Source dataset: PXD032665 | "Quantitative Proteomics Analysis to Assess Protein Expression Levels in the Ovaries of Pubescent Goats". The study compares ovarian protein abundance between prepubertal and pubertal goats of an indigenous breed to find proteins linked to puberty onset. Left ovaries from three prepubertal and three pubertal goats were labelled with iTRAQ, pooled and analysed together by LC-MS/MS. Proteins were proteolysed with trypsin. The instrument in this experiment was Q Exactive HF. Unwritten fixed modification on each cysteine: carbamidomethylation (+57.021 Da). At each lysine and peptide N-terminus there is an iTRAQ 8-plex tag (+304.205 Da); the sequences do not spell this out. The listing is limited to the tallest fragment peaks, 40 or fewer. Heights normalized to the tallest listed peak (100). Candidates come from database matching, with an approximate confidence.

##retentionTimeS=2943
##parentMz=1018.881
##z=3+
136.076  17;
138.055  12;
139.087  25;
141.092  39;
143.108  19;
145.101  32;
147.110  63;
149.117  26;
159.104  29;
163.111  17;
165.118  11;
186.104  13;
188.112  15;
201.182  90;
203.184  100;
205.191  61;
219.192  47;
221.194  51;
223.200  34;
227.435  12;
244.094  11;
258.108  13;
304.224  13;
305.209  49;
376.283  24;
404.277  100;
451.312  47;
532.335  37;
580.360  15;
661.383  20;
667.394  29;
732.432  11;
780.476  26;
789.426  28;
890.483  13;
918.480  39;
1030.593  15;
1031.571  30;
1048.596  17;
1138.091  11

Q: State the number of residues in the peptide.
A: The peptide is 17 residues long.

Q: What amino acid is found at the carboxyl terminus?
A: K (lysine).

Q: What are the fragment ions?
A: 136.076 -> Y immonium, 376.283 -> a1+, 404.277 -> b1+, 451.312 -> y1+, 532.335 -> b2+, 580.360 -> y2+, 661.383 -> b3+, 667.394 -> y3+, 732.432 -> b7++, 780.476 -> y4+, 789.426 -> b4+, 890.483 -> a5+, 918.480 -> b5+, 1031.571 -> b6+, 1138.091 -> b13++

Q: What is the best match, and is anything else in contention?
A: VQEQELKYEFEQDLSEK 0.99